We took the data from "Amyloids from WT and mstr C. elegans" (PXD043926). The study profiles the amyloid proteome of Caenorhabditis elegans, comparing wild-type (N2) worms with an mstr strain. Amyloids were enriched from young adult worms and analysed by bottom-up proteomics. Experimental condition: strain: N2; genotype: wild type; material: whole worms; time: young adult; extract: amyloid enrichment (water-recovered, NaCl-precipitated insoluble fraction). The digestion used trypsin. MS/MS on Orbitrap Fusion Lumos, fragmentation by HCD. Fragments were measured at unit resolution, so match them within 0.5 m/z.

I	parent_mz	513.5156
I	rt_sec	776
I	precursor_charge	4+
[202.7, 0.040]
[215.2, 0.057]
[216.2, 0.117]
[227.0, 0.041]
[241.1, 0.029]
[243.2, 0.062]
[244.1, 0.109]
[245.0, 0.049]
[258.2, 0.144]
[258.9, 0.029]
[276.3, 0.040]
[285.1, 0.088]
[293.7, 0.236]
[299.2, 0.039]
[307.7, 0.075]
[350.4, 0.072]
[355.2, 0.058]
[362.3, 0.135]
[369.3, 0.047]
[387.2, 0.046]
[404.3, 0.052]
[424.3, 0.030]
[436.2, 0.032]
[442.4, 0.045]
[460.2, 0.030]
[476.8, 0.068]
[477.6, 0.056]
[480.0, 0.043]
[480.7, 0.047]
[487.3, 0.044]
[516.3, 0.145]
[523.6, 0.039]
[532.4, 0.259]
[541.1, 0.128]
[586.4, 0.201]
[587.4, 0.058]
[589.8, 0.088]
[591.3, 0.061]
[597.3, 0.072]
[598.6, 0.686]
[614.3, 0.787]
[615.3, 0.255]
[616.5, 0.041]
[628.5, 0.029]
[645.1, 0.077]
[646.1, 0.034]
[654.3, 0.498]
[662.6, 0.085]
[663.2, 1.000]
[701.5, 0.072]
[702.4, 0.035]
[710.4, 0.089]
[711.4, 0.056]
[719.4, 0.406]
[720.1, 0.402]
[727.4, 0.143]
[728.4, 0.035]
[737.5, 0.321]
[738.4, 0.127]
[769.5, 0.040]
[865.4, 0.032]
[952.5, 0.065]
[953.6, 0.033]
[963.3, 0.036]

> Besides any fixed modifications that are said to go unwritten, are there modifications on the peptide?
No, none to report.

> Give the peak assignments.
362.3 is y3 | 737.5 is y6 | 865.4 is y7 | 952.5 is y8 | 476.8 is y8(2+) | 541.1 is y9(2+) | 598.6 is y10(2+) | 663.2 is y11(2+) | 719.4 is y12(2+) | 387.2 is b3 | 614.3 is b5 | 307.7 is b5(2+) | 727.4 is b6 | 460.2 is y4-NH3 | 241.1 is b2-NH3 | 597.3 is b5-NH3 | 487.3 is a4 | 586.4 is a5 | 710.4 is b6-NH3 or y12-H2O(2+) | 615.3 is b5 isotope | 728.4 is b6 isotope | 738.4 is y6 isotope | 953.6 is y8 isotope

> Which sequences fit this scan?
{"TREQVLEDQSKPYDSKK": "99%"}

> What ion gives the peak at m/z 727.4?
At m/z 727.4: b6, corresponding to the first 6 residues (TREQVL), charge 1+.

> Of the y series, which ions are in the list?
y3, y6, y7, y8, y9, y10, y11 and y12.

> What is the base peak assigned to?
The peak at m/z 663.2 belongs to y11(2+), i.e. the last 11 residues (EDQSKPYDSKK), charge 2+.